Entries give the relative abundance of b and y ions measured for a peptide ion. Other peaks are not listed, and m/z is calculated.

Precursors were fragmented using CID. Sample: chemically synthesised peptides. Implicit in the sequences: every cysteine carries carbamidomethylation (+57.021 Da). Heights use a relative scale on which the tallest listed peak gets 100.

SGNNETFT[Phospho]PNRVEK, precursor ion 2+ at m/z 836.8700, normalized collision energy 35
[
peak_mz=276.155 I=2 annotation=y2;
peak_mz=373.147 I=1 annotation=b4;
peak_mz=375.224 I=5 annotation=y3;
peak_mz=502.189 I=5 annotation=b5;
peak_mz=531.325 I=4 annotation=y4;
peak_mz=586.279 I=3 annotation=y9^2+;
peak_mz=603.237 I=3 annotation=b6;
peak_mz=645.368 I=2 annotation=y5;
peak_mz=649.762 I=2 annotation=b11^2+;
peak_mz=650.800 I=5 annotation=y10^2+;
peak_mz=699.296 I=1 annotation=b12^2+;
peak_mz=707.822 I=5 annotation=y11^2+;
peak_mz=742.421 I=100 annotation=y6;
peak_mz=750.305 I=5 annotation=b7;
peak_mz=763.817 I=6 annotation=b13^2+;
peak_mz=764.843 I=5 annotation=y12^2+;
peak_mz=793.354 I=4 annotation=y13^2+;
peak_mz=923.435 I=8 annotation=y7;
peak_mz=931.319 I=1 annotation=b8;
peak_mz=1070.503 I=4 annotation=y8;
peak_mz=1142.415 I=1 annotation=b10;
peak_mz=1171.551 I=5 annotation=y9;
peak_mz=1298.516 I=5 annotation=b11;
peak_mz=1300.593 I=3 annotation=y10;
peak_mz=1397.585 I=3 annotation=b12;
peak_mz=1526.627 I=4 annotation=b13
]

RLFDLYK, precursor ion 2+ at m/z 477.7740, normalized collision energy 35
[
peak_mz=147.113 I=10 annotation=y1;
peak_mz=310.176 I=12 annotation=y2;
peak_mz=417.261 I=2 annotation=b3;
peak_mz=423.260 I=69 annotation=y3;
peak_mz=532.288 I=100 annotation=b4;
peak_mz=538.287 I=1 annotation=y4;
peak_mz=645.372 I=41 annotation=b5;
peak_mz=685.356 I=1 annotation=y5;
peak_mz=798.440 I=3 annotation=y6;
peak_mz=808.435 I=68 annotation=b6
]

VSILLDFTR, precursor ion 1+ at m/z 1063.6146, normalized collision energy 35
[
peak_mz=413.276 I=5 annotation=b4;
peak_mz=423.235 I=100 annotation=y3;
peak_mz=526.360 I=5 annotation=b5;
peak_mz=538.262 I=13 annotation=y4;
peak_mz=641.387 I=6 annotation=b6;
peak_mz=651.346 I=3 annotation=y5;
peak_mz=764.430 I=8 annotation=y6;
peak_mz=788.455 I=6 annotation=b7;
peak_mz=877.514 I=7 annotation=y7;
peak_mz=889.503 I=3 annotation=b8;
peak_mz=964.546 I=4 annotation=y8
]